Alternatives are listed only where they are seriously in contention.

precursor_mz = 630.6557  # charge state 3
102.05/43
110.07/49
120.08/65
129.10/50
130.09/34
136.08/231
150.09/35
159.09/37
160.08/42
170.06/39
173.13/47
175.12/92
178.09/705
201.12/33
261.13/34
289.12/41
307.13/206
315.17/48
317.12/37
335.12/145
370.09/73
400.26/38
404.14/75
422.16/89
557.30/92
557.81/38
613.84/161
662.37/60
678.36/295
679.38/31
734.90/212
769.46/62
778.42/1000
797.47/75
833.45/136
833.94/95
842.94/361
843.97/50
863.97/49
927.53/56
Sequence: (ac)-YESLELC(cam)RPVLQQGR [confident, 99%]
PTMs: acetylation on the N-terminus and carbamidomethylation on C7; Elemental formula: C81H132N24O26S; Calculated mass: 1888.9465 Da; Mass error: -0.7 ppm; Backbone bonds with an ion: 7 of 14; Protein's organism: Homo sapiens; Observed mass: 1888.945 Da; Order not shown by the fragments: C7-G14
Peak identities:
imm E: 102.05
imm Y: 136.08
int SL-28: 173.13
y(1): 175.12
a(1): 178.09
int SL: 201.12
a(2): 307.13
b(2)-18: 317.12
b(2): 335.12
b(3)-18: 404.14
b(3): 422.16
y(9)(2+): 557.30
y(10)(2+): 613.84
y(11)(2+): 678.36
y(12)(2+): 734.90
y(13)(2+): 778.42
y(14)-18(2+): 833.94
y(14)(2+): 842.94

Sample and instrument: Sample: Homo sapiens. Digestion enzyme: trypsin. These are HCD spectra.